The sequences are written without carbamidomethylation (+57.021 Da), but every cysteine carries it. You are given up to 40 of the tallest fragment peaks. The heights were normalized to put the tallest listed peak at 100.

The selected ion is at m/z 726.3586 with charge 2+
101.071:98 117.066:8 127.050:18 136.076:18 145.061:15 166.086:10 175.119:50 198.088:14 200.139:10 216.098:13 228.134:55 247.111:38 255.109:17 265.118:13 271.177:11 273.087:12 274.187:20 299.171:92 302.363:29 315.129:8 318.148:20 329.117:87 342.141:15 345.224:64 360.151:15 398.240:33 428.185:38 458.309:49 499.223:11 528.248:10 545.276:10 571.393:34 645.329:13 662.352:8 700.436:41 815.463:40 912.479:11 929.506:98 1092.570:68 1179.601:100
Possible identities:
1. GSQSYNDEIIAVR: high, 99%
Molecular formula: C61H98N18O23 | Explained intensity: 62% | Bond coverage: 11 of 12 | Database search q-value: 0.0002 | Specificity: one end was not made by the enzyme | Order taken from the database: G1-S2
Fragment ions: 101.071 = imm Q; 117.066 = a2; 127.050 = b2-H2O; 136.076 = imm Y; 145.061 = b2; 175.119 = y1; 198.088 = int SQ-H2O; 216.098 = int SQ; 255.109 = b3-H2O; 274.187 = y2; 342.141 = b4-H2O; 345.224 = y3; 360.151 = b4; 458.309 = y4; 571.393 = y5; 645.329 = y11-H2O++; 700.436 = y6; 815.463 = y7; 912.479 = y8-NH3; 929.506 = y8; 1092.570 = y9; 1179.601 = y10

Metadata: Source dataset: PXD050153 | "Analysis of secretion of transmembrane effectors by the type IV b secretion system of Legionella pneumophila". organism=Legionella pneumophila. Enzyme: trypsin. Acquisition: HCD on Q Exactive.